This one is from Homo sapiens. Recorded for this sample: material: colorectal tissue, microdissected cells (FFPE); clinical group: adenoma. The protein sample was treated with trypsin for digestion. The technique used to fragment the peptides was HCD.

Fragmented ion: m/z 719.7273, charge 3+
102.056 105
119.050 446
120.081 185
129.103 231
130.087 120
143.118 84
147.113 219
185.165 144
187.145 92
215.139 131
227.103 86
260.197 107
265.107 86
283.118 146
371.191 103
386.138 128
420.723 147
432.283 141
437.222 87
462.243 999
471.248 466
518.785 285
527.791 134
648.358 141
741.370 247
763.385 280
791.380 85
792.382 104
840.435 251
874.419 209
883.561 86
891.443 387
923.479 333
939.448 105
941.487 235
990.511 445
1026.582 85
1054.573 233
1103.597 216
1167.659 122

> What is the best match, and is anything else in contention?
* PARDLGMVTILVQDTDTALK (confidence 99%)

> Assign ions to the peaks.
y1: 147.11
y2: 260.20
y4: 432.28
y6: 648.36
y7: 763.39
y8: 891.44
y9: 990.51
y10: 1103.60
b7: 741.37
b7^2: 371.19
b8: 840.44
b8^2: 420.72
b9: 941.49
b9^2: 471.25
b10: 1054.57
b10^2: 527.79
b11: 1167.66
y1-18: 129.10
y1-17: 130.09
y8-17: 874.42
y8-18^2: 437.22
b9-18: 923.48
b9-18^2: 462.24
b10-18^2: 518.79
a10: 1026.58
internal-TI-28: 187.15
internal-TI: 215.14

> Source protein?
Bifunctional epoxide hydrolase 2 (EPHX2, P34913), residues 192 to 211.